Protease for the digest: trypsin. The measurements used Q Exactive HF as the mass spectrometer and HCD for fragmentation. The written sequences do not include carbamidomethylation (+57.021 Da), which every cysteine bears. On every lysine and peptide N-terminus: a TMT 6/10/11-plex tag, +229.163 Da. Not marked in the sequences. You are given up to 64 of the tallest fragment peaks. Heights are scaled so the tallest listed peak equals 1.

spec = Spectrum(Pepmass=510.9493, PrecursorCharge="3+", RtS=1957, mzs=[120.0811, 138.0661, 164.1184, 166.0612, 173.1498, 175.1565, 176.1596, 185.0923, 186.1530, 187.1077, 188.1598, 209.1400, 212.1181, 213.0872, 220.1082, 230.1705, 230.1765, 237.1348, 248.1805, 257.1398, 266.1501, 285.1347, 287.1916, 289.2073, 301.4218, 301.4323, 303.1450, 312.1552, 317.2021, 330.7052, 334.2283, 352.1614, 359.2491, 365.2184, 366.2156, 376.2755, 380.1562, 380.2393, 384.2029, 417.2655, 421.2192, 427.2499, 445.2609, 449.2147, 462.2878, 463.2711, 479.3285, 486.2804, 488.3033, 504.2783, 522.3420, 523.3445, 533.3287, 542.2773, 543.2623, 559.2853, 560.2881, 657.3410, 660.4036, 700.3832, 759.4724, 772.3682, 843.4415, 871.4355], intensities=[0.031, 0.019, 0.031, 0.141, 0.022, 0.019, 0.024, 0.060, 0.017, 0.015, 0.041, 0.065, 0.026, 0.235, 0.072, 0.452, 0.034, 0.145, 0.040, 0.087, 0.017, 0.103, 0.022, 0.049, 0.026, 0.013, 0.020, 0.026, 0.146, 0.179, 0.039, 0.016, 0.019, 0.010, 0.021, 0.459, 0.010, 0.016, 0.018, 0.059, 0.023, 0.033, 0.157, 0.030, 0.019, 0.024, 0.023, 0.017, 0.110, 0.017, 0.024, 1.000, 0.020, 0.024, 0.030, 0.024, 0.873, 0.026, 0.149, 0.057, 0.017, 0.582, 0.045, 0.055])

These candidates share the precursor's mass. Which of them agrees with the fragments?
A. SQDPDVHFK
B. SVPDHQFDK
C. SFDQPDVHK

Option A: SQDPDVHFK.

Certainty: almost certain, 99%
Ion assignments: 523.3445 y2, 560.2881 b3, 772.3682 b5, 376.2755 y1, 230.1705 intact tag, 213.0872 internal DP, 330.7052 y3(2+), 445.2609 b2, 660.4036 y3, 317.2021 b1, 237.1348 internal VH, 285.1347 internal HF, 257.1398 internal HF-CO, 209.1400 internal VH-CO, 185.0923 internal DP-CO, 417.2655 a2, 871.4355 b6, 289.2073 a1, 843.4415 a6, 427.2499 b2-H2O, 120.0811 immonium F, 543.2623 b3-NH3, 449.2147 internal PDVH, 657.3410 b4, 312.1552 internal PDV, 542.2773 b3-H2O, 359.2491 y1-NH3, 384.2029 internal VHF, 486.2804 y6(2+), 759.4724 y4, 352.1614 internal DVH, 380.2393 y4(2+)